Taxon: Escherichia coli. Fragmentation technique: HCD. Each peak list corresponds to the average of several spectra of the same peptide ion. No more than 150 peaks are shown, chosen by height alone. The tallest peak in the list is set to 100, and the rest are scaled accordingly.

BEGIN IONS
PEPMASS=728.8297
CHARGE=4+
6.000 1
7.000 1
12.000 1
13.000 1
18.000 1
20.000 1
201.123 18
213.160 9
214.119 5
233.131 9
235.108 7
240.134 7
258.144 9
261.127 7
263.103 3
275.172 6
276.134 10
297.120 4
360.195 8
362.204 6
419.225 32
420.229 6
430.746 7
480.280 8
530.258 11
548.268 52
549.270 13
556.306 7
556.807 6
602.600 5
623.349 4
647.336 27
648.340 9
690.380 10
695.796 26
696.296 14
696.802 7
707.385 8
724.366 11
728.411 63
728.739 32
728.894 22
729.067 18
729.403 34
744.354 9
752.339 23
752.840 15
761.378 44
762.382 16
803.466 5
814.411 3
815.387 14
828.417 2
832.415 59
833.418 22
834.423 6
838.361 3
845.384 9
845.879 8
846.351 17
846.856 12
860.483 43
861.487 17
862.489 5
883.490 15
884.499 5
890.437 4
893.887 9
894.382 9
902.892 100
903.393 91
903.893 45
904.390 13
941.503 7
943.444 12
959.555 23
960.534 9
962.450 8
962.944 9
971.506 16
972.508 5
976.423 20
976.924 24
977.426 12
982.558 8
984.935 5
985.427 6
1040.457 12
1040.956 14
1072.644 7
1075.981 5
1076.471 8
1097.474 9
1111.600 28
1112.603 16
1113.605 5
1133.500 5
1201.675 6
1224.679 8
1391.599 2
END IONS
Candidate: ISGEEDRYSHTDLWDFQAN[+0.9840]VEGSQK
Posterior probability: 75%
Lower-ranked matches: ISGEEDRYSHTDLWDFQ[+0.9840]ANVEGSQK (prob. 20%)
Protein match: Iron uptake system component EfeO (efeO, P0AB24) | Location: 276-300
Labelled peaks, assuming the first:
201.123 b2
235.108 int. DF-CO
240.134 b3-H2O
258.144 b3
263.103 int. DF
275.172 y2
276.134 int. FQ
362.204 y3
419.225 y4
420.229 y4 isotope
530.258 y5-H2O
548.268 y5
549.270 y5 isotope
647.336 y6
648.340 y6 isotope
695.796 b12^2+
696.296 b12^2+ isotope
696.802 b12^2+ 2nd isotope
744.354 y7-H2O
752.339 b13^2+
752.840 b13^2+ isotope
815.387 y8-H2O
845.384 b14^2+
845.879 b14^2+ isotope
893.887 b15-H2O^2+
894.382 b15-H2O^2+ isotope
902.892 b15^2+
903.393 b15^2+ isotope
903.893 b15^2+ 2nd isotope
904.390 b15^2+ 3rd isotope
943.444 y9-H2O
976.423 b16^2+
976.924 b16^2+ isotope
977.426 b16^2+ 2nd isotope
1040.457 b17^2+
1040.956 b17^2+ isotope
1075.981 b18^2+
1076.471 b18^2+ isotope
1133.500 b19^2+